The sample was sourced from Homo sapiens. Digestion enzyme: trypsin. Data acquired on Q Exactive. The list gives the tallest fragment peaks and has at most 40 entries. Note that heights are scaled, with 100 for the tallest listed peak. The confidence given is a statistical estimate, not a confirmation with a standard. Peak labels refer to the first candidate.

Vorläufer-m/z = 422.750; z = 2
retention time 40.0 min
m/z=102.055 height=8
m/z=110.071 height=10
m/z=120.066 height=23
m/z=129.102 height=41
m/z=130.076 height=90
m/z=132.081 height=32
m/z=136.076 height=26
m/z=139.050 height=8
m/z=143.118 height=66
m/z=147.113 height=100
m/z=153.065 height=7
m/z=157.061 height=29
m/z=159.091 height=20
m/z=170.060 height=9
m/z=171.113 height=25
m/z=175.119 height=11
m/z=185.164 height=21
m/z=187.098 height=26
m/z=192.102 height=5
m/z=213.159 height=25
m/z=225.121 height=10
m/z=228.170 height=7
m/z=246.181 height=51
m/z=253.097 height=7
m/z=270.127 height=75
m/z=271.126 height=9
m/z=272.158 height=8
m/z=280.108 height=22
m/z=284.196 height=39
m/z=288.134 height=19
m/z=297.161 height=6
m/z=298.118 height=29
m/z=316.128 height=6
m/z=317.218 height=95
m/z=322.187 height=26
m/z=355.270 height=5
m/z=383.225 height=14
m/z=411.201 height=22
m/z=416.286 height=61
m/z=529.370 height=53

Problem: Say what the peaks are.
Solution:
y1	147.113
y2	246.181
y3	317.218
y4	416.286
y5	529.370
b2	316.128
y1-H2O	129.102
y2-H2O	228.170
b2-H2O	298.118
b3-H2O	411.201
a1	102.055
a2	288.134
int(VA-CO)	143.118
int(VA)	171.113
int(LV-CO)	185.164
int(LV)	213.159
int(LVA)	284.196
imm W	159.091

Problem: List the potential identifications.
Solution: EWLVAVK
Match confidence: confident, 99%

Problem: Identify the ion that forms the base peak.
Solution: The ion at m/z 147.113 is y1, corresponding to the last residue (K), charge 1+.

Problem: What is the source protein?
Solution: Procollagen galactosyltransferase 1 (COLGALT1, Q8NBJ5), residues 103 to 109.